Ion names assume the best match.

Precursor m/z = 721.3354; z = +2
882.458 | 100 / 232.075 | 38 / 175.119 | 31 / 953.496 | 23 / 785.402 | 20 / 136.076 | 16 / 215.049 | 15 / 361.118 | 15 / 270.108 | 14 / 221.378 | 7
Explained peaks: 175.119: y1 | 785.402: y7 | 882.458: y8 | 953.496: y9 | 232.075: b2 | 361.118: b3
Best candidate: AC[Carbamidomethyl]EQAPPSAAHFR (firm, 99%)
Formula: C61H92N20O19S
Precursor error: -0.4 ppm
Bond coverage: 6 of 12
Protein: Cartilage intermediate layer protein (CILP, F7C2J3)
Stretches of unproven order: A1-C2, P7-F12

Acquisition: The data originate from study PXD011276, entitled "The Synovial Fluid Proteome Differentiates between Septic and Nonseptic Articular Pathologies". The biological material was derived from Equus caballus. Conditions of this sample: material: synovial fluid; health: healthy; collection: post mortem, abattoir; extract: ProteoMiner low-abundance protein enrichment, on-bead tryptic digest. Cleavage enzyme: trypsin. Analysis was carried out on Q Exactive.